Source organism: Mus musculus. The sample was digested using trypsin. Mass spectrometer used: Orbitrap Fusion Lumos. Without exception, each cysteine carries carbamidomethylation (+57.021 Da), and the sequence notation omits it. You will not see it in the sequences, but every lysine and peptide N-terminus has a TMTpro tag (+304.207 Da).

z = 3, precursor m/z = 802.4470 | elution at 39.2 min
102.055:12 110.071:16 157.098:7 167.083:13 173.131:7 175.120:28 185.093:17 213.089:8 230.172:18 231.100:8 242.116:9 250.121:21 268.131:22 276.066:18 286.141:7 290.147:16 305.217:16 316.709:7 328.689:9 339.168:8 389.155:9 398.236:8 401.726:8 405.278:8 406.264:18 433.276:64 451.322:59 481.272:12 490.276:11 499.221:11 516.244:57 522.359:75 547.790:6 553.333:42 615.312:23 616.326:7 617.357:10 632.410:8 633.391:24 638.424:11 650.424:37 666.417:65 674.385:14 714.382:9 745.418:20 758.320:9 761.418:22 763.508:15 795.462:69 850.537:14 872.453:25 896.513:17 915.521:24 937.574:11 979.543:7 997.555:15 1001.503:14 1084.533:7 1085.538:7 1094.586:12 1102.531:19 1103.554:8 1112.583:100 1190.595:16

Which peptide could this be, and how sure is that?
TFIETTDPSTASSLQAK
Probability correct: 99%

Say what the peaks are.
mz,ion
102.055,Imm-E
157.098,int(PS-CO)
167.083,int(PS-H2O)
185.093,int(PS)
213.089,int(DP)
231.100,int(ET)
268.131,int(PST-H2O)
286.141,int(PST)
305.217,intact tag
406.264,b1
451.322,y1
522.359,y2
553.333,b2
632.410,y3-H2O
633.391,y3-NH3
638.424,a3
650.424,y3
666.417,b3
763.508,y4
795.462,b4
850.537,y5
896.513,b5
937.574,y6
979.543,b6-H2O
997.555,b6
1094.586,b7-H2O
1112.583,b7

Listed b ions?
b1, b2, b3, b4, b5, b6 and b7.

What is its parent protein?
Dystonin (Dst, Q91ZU6), residues 4154 to 4170.

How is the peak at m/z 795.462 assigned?
At m/z 795.462 the ion is b4, which denotes the first 4 residues (TFIE), charge 1+.

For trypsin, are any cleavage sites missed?
No, none.